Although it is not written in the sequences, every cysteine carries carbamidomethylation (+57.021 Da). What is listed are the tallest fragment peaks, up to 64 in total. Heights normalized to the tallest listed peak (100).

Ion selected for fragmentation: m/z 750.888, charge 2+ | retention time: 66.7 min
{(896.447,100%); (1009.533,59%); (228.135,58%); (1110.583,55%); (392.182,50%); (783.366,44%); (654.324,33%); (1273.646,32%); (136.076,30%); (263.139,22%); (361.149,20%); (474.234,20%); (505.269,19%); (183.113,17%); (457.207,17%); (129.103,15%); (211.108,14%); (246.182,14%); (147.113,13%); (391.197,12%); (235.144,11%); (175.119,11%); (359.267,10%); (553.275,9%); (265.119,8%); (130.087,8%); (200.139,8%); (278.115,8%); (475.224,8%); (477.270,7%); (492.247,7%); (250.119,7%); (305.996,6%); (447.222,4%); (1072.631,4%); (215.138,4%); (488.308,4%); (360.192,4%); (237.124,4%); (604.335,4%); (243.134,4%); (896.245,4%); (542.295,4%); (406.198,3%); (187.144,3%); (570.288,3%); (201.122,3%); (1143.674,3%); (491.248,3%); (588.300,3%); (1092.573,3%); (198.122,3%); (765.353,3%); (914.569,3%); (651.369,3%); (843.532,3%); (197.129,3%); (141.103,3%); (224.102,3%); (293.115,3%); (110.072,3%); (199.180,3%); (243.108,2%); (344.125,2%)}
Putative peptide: LNYTILETNYTR [99%]
Mods: none
Chemical formula: C67H105N17O22
Theoretical neutral mass: 1499.7620 Da
Bonds covered: 8 of 11
Residues whose order the peaks leave open: L1-N2, N9-T11
Assigned peaks:
136.076: imm(Y)
175.119: y1
187.144: internal-TI-CO
197.129: internal-TI-H2O
200.139: a2
211.108: b2-NH3
215.138: internal-TI
228.135: b2
237.124: internal-YT-CO
243.134: internal-LE
250.119: internal-NY-CO
265.119: internal-YT
278.115: internal-NY
391.197: b3
392.182: y6++
474.234: b4-H2O
475.224: b4-NH3
492.247: b4
505.269: y8++
553.275: y4
588.300: b5-NH3
654.324: y5
765.353: y6-H2O
783.366: y6
896.447: y7
1009.533: y8
1092.573: y9-H2O
1110.583: y9
1273.646: y10
Probable second peptide in the scan: LSSAASAAIQSAIIAK, 2+, precursor 751.43. Ions: y1 147.113, b2 201.122, y8 843.532, y9 914.569, y11 1072.631, y12 1143.674

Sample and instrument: The sample was sourced from Clostridioides difficile 630. The proteins had been digested by trypsin. The instrument was Q Exactive HF, and the fragmentation method was HCD.